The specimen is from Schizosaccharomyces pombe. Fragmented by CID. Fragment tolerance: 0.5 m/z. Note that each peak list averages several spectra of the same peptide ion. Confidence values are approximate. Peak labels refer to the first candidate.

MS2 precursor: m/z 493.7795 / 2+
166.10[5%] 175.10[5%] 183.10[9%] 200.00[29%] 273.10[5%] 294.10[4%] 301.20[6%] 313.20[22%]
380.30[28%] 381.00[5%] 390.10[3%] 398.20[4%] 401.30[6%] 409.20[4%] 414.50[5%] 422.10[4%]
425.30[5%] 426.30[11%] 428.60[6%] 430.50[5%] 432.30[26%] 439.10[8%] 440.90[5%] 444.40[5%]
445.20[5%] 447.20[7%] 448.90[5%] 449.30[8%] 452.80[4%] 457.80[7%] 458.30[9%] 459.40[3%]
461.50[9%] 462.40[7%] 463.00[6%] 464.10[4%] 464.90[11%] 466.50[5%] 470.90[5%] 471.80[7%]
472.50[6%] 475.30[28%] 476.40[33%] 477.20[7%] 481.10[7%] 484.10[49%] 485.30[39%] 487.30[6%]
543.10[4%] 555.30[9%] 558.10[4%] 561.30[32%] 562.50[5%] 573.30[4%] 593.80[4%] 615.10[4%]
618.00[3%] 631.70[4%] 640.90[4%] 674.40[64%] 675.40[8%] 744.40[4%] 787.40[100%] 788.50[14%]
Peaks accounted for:
  432.30 y4
  561.30 y5 +E
  674.40 y6 +L
  787.40 y7 +L
  458.30 y8(2+) +Q
  200.00 b2 +AQ
  313.20 b3 +L
  426.30 b4 +L
  555.30 b5 +E
  449.30 y8-18(2+)
  183.10 b2-17
  409.20 b4-17
  675.40 y6 iso1
  788.50 y7 iso1
Call: AQLLEPTSK - near certain, 99%
Formula: C43H75N11O15
Calculated mass: 985.5444 Da
Explained intensity: 45%
Cleavages seen: 5 of 8
Protein match: GTP-binding protein 1 (gtp1, P32235)
Organism: Schizosaccharomyces pombe